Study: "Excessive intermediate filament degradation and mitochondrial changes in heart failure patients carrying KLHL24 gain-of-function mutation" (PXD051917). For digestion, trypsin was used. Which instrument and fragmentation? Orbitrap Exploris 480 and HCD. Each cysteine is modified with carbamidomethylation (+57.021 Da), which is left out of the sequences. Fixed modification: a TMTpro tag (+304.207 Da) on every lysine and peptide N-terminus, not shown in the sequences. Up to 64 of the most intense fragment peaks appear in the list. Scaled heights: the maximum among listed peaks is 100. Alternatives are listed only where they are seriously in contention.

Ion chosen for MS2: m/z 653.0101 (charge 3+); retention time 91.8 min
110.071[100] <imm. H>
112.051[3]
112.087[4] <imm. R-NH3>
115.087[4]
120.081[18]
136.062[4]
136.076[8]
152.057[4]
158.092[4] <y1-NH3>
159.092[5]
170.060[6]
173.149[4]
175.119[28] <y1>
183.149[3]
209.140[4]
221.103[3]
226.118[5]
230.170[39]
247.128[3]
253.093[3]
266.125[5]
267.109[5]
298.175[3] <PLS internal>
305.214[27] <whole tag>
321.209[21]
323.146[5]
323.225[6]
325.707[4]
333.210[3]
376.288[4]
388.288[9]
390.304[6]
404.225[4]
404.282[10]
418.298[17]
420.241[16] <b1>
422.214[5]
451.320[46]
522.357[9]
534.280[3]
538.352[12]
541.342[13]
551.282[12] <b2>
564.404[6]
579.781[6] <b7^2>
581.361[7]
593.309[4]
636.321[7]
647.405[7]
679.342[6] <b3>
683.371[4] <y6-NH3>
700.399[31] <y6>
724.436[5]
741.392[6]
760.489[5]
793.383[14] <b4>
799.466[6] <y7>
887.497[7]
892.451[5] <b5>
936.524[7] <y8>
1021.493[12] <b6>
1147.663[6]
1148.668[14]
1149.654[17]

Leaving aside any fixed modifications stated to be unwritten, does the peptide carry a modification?
Yes, it bears deamidation on N1.

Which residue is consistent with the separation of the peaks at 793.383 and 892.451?
The match is valine (V): gap 99.068, residue mass 99.068.

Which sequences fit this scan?
1. N(+0.98)MQNVEHVPLSLDR: 0.99

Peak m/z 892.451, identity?
The peak at m/z 892.451 comes from b5, that is, the first 5 residues (NMQNV), charge 1+.

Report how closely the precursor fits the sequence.
Theoretical m/z 653.0093; mass error +1.3 ppm.

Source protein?
Proteasome subunit beta type-1 (PSMB1, P20618), residues 185 to 198.

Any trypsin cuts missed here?
None were missed.